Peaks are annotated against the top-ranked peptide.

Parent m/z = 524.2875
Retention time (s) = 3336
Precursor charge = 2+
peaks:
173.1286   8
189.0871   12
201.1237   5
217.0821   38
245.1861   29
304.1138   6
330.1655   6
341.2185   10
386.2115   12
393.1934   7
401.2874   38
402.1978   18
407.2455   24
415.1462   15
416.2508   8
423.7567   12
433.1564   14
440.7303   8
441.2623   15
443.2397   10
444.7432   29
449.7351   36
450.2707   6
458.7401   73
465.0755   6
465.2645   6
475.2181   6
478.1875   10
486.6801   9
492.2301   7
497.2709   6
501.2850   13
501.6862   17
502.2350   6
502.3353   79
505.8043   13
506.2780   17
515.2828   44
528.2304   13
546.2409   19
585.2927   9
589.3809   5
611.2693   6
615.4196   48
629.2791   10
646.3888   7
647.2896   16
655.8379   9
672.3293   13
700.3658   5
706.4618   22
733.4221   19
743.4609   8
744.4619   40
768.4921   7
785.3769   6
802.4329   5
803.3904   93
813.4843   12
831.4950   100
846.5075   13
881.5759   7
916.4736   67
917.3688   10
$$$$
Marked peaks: 189.09 = a2 | 217.08 = b2 | 245.19 = y2 | 304.11 = b3 | 330.17 = SEL internal | 393.19 = b7-H2O++ | 401.29 = y3 | 402.20 = b7++ | 407.25 = y7-H2O++ | 415.15 = b4-H2O | 416.25 = y7++ | 433.16 = b4 | 449.74 = b8-H2O++ | 458.74 = b8++ | 502.34 = y4 | 515.28 = precursor-H2O++ | 528.23 = b5-H2O | 546.24 = b5 | 615.42 = y5 | 629.28 = b6-H2O | 647.29 = b6 | 744.46 = y6 | 785.38 = b7-H2O | 803.39 = b7 | 813.48 = y7-H2O | 831.50 = y7 | 916.47 = b8
Assignment: SESELTRLL
Estimated probability: 0.99
Mods: none
Precursor mass error: -0.3 ppm
Share of listed intensity explained: 70%
Cleavages seen: 7 of 8
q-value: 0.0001
Organism: Homo sapiens
Precursor neutral mass: 1046.560 Da
Order taken from the database: S1-E2

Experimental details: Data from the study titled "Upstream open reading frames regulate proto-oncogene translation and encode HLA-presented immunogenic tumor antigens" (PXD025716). The sample originates from Homo sapiens. HLA class I immunoaffinity purification with pan-HLA antibody W6/32 from CD34-enriched progenitor cells; peptides separated on 25 cm PepMap nano-LC column, 90 min gradient, Orbitrap Fusion Lumos, data-dependent top-speed CID, m/z 400–650. Recorded for this sample: material: CD34-enriched hematopoietic progenitor cells from mobilized blood; clinical group: benign (no hematological malignancy); extract: HLA class I peptides (W6/32 immunoaffinity); method: nano-LC-MS/MS, Orbitrap Fusion Lumos, CID, positive. Proteolytic digestion was not part of the sample preparation. Fragmentation mode: CID.